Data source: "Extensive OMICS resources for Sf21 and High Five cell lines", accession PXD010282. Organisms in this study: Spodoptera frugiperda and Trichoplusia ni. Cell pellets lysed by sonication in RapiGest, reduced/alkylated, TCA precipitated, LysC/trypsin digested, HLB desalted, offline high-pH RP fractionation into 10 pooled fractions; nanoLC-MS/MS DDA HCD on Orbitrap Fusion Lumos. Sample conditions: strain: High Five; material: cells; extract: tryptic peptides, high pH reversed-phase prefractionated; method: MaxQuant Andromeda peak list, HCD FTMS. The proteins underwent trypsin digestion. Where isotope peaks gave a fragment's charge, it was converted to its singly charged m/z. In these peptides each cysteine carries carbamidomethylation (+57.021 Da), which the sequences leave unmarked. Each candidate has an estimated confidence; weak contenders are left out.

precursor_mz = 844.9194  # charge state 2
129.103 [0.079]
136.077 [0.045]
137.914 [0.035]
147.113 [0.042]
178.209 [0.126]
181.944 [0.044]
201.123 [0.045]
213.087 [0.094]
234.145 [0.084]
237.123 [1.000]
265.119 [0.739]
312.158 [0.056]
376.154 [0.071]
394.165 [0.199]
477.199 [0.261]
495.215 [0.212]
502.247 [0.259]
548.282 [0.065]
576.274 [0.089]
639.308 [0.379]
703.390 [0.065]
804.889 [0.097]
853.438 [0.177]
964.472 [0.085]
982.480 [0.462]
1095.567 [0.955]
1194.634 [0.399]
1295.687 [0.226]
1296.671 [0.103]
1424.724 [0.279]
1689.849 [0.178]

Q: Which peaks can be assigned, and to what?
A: y1-18 129.103; Y immonium 136.077; y1 147.113; internal TV 201.123; y2 234.145; a2 237.123; b2 265.119; b3-18 376.154; b3 394.165; b4-18 477.199; b4 495.215; y4 502.247; y9(2+) 548.282; b5-18 576.274; y5 639.308; y7 853.438; y8-18 964.472; y8 982.480; y9 1095.567; y10 1194.634; y11 1295.687; y12 1424.724

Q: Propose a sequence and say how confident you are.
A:
#1 TYETVLETIHHMSK	firm